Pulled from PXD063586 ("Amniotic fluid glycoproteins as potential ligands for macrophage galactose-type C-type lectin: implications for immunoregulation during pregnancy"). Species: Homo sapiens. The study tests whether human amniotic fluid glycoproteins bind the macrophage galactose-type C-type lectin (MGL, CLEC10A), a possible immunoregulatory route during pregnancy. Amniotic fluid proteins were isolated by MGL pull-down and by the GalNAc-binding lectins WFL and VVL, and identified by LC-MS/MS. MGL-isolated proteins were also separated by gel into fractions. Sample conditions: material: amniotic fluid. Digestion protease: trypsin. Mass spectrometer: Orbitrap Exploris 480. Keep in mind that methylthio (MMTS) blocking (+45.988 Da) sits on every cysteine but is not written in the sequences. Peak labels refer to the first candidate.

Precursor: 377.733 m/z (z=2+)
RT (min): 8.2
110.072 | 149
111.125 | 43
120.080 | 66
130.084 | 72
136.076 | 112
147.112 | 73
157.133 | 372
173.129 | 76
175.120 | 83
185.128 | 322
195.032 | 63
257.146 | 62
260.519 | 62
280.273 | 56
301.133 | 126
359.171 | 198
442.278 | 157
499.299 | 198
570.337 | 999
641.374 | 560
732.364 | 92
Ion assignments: 157.133 [a2]; 175.120 [y1]; 185.128 [b2]; 442.278 [y4]; 499.299 [y5]; 570.337 [y6]; 641.374 [y7]
Possible peptides:
1. LAAGPGIR (high)
Modified residues: none
Elemental formula: C33H59N11O9
Theoretical neutral mass: 753.4497 Da
Bonds covered: 5 of 7
Organism: Homo sapiens
Precursor neutral mass: 753.451 Da
Order not fixed by the main ion series: P5-I7